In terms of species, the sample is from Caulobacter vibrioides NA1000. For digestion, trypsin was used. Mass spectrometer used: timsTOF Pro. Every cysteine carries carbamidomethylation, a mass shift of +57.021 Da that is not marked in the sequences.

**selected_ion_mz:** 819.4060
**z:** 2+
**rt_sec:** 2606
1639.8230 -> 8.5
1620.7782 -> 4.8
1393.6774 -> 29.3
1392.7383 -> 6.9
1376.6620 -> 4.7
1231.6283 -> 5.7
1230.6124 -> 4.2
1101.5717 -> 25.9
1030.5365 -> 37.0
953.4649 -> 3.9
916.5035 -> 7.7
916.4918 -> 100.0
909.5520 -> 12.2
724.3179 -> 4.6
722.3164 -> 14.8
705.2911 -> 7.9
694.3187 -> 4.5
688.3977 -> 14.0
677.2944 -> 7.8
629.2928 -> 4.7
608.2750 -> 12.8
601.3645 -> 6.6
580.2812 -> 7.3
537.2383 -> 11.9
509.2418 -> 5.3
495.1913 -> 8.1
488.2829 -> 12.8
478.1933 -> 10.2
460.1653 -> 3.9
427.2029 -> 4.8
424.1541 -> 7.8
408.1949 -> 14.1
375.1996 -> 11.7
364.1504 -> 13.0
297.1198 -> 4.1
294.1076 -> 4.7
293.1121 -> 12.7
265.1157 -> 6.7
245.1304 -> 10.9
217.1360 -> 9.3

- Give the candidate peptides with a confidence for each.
  LMYEANPMSLLAER (confidence 99%)

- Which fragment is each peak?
  y8 at 916.4918, y9 at 1030.5365, y12 at 1393.6774, y10 at 1101.5717, b6 at 722.3164, b3 at 408.1949, y6 at 688.3977, int YEA at 364.1504, y4 at 488.2829, b5 at 608.2750, int YE at 293.1121, b4 at 537.2383, y3 at 375.1996, b2 at 245.1304, int YEAN at 478.1933, a2 at 217.1360, int MYEA at 495.1913, b6-NH3 at 705.2911, int MYE at 424.1541, a5 at 580.2812, int YE-CO at 265.1157, y5 at 601.3645, a4 at 509.2418, y12-NH3 at 1376.6620, a6 at 694.3187, y11 at 1230.6124